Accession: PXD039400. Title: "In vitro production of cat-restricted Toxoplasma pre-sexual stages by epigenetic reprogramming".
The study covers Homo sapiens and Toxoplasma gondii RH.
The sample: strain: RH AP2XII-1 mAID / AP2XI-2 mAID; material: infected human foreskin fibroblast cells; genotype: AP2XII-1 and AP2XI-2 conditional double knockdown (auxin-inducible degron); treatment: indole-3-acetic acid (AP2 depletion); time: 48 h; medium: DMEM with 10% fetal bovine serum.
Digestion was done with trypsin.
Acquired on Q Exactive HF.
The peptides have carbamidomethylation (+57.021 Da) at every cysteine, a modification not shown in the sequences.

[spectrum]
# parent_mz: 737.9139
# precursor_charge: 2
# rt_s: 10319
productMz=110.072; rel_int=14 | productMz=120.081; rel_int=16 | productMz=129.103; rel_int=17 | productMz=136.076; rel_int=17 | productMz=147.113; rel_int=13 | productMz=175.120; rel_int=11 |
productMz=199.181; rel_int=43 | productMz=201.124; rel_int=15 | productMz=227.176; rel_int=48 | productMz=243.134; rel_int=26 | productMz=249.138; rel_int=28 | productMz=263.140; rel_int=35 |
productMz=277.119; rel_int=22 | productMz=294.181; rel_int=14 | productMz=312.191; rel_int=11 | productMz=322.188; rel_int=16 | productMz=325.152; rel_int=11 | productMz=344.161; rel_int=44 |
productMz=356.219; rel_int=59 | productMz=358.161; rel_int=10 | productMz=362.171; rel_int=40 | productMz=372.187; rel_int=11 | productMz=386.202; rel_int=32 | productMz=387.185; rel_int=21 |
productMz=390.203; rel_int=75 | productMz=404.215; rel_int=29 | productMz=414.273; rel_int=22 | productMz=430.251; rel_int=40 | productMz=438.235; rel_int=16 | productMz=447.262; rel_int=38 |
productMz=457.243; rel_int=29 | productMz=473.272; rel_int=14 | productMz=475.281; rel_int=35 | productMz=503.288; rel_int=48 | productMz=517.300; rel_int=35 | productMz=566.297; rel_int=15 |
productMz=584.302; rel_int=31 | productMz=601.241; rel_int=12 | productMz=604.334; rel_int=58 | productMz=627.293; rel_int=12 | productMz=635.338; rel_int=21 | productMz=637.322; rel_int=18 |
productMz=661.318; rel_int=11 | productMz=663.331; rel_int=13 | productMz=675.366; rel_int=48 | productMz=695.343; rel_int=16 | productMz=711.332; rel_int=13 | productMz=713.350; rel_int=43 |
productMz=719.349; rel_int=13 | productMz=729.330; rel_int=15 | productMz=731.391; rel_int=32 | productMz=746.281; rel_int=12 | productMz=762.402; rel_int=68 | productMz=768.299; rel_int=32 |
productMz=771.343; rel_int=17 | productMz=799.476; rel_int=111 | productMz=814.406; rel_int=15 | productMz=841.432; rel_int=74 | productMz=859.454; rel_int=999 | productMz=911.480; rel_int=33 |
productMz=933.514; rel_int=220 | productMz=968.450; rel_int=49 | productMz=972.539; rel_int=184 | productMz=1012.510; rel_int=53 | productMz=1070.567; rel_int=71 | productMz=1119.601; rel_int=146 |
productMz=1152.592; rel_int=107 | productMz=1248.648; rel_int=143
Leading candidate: ILEFLPSASLQEK, confident
Formula: C68H111N15O21
Monoisotopic mass: 1473.8079 Da
Share of listed intensity explained: 59%
Bonds covered: 10 of 12
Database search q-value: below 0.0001
Protein's organism: Toxoplasma gondii
Neutral mass: 1473.813 Da
Annotated peaks: 120.081: imm F; 129.103: y1-18; 147.113: y1; 199.181: a2; 201.124: int. SL; 227.176: b2; 243.134: int. LE; 277.119: int. EF; 356.219: b3; 386.202: y3-18; 387.185: y3-17; 390.203: int. LEF; 404.215: y3; 503.288: b4; 517.300: y4; 584.302: int. PSASLQ; 604.334: y5; 675.366: y6; 762.402: y7; 859.454: y8; 972.539: y9; 1119.601: y10; 1248.648: y11